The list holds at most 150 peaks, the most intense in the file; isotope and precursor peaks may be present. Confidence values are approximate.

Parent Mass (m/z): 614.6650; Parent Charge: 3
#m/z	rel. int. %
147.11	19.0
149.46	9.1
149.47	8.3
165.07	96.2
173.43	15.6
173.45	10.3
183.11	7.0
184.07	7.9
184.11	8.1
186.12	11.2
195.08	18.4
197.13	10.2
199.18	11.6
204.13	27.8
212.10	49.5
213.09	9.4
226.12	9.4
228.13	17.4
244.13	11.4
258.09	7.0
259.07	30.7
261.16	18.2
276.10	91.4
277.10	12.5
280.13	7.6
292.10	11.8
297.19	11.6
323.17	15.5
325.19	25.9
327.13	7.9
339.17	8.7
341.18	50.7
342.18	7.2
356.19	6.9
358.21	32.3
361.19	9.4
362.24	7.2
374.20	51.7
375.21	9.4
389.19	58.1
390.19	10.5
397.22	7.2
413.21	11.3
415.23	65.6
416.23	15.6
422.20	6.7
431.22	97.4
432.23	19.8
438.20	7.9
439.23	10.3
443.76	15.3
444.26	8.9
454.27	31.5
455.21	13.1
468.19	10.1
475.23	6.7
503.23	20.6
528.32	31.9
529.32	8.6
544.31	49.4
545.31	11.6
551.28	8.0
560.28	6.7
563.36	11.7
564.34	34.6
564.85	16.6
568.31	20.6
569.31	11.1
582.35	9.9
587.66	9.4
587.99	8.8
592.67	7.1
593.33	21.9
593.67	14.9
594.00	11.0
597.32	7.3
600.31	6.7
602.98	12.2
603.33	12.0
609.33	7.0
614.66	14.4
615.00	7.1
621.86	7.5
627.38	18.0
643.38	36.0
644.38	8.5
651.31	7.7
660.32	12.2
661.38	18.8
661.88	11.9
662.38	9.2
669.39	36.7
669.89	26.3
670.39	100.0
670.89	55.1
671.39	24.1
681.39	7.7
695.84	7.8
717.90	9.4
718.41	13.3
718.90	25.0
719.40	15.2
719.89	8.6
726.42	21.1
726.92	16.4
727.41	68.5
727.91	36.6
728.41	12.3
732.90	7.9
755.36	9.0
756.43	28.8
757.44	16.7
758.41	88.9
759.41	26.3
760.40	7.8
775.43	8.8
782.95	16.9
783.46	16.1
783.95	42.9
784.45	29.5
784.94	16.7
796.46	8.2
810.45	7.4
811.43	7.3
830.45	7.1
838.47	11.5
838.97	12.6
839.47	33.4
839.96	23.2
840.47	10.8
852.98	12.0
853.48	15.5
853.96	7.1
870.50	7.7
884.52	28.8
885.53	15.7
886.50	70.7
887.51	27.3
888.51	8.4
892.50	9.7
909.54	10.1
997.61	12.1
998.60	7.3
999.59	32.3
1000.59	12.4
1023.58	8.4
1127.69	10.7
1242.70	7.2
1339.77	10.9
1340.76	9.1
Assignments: y1 +K = 147.11, y2 +G = 204.13, y3 +G = 261.16, y4 +P(ox) = 374.20, y5 +G = 431.22, y6 +I = 544.31, y7 +V = 643.38, y8 +D = 758.41, y9 +K = 886.50, y9^2 = 443.76, y10 +I = 999.59, y11 +K = 1127.69, y11^2 = 564.34, y12 +D = 1242.70, y12^2 = 621.86, y13 +P = 1339.77, y13^2 = 670.39, y14^2 +N = 727.41, y15^2 +I = 783.95, b2 +M(ox)Q = 276.10, b3 +I = 389.19, b4 +N = 503.23, b7^2 +PDK = 422.20, b10^2 +IKD = 600.31, y2-18 = 186.12, y3-17 = 244.13, y4-18 = 356.19, y13-18^2 = 661.38, y14-18^2 = 718.41, y14-17^2 = 718.90, y15-17^2 = 775.43, y16-17^2 = 839.47, b2-64 = 212.10, b2-18 = 258.09, b2-17 = 259.07, b3-64 = 325.19, b4-64 = 439.23, b6-64 = 651.31, b8-64 = 892.50, a3 = 361.19, a4 = 475.23, precursor-64^3 = 593.33, precursor^3 = 614.66, int PD = 213.09, int IN = 228.13, int NPD = 327.13, int PDK = 341.18, int PDKI = 454.27, b2 iso1 = 277.10, int PDK iso1 = 342.18, y4 iso1 = 375.21, b3 iso1 = 390.19, y5 iso1 = 432.23, y9^2 iso1 = 444.26, y6 iso1 = 545.31, y11^2 iso1 = 564.85, precursor-64^3 iso1 = 593.67, precursor^3 iso1 = 615.00, y7 iso1 = 644.38, y13-18^2 iso1 = 661.88, y13-18^2 iso2 = 662.38, y13^2 iso1 = 670.89, y13^2 iso2 = 671.39, y14-17^2 iso1 = 719.40, y14-17^2 iso2 = 719.89, y14^2 iso1 = 727.91, y14^2 iso2 = 728.41, y8 iso1 = 759.41, y8 iso2 = 760.40, y15^2 iso1 = 784.45, y9 iso1 = 887.51, y9 iso2 = 888.51, y10 iso1 = 1000.59
Interpretation: M(ox)QINPDKIKDVIGP(ox)GGK (moderate)
Precursor neutral mass: 1840.973 Da

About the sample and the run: Organism: Clostridioides difficile 630. For digestion, trypsin was used. Mass spectrometer: Orbitrap Fusion. Fragmentation method: HCD.